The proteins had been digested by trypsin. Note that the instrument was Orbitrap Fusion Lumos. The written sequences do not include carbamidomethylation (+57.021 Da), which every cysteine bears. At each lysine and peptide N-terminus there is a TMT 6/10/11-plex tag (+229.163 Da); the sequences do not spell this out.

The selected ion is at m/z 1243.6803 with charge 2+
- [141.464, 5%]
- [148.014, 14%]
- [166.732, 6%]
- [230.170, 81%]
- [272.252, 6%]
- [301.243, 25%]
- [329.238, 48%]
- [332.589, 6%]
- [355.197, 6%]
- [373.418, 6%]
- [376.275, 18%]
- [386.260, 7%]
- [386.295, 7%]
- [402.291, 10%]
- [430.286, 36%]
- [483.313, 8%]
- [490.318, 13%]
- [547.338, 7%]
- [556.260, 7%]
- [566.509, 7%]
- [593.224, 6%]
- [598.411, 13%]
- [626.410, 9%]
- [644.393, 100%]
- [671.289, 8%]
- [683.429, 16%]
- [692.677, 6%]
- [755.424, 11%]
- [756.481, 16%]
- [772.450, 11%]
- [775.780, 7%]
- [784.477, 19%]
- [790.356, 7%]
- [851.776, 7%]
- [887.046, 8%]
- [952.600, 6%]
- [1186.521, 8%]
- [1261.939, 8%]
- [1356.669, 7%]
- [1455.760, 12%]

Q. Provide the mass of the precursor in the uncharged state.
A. It is 2485.346 Da, since (m/z − 1.00728) × 2 gives that value.

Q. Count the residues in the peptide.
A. Residues: 19.

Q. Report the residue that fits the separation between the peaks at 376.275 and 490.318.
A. The interval measures 114.043 and matches asparagine (N), residue mass 114.043.

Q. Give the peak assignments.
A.
376.275: y1+ +K
490.318: y2+ +N
547.338: y3+ +G
644.393: y4+ +P
772.450: y5+ +Q
329.238: b1+ +V
430.286: b2+ +T
626.410: b4+ +PV
683.429: b5+ +G
784.477: b6+ +T
755.424: y5-NH3+
301.243: a1+
402.291: a2+
598.411: a4+
756.481: a6+
355.197: int(TPVG)
556.260: int(PVTEE)
671.289: int(PVTEED)
230.170: whole tag

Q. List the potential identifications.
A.
1. VTPVGTPVTEEDFLQPGNK, 99%

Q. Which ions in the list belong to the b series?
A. b1, b2, b4, b5 and b6.

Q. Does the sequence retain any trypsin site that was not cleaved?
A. None.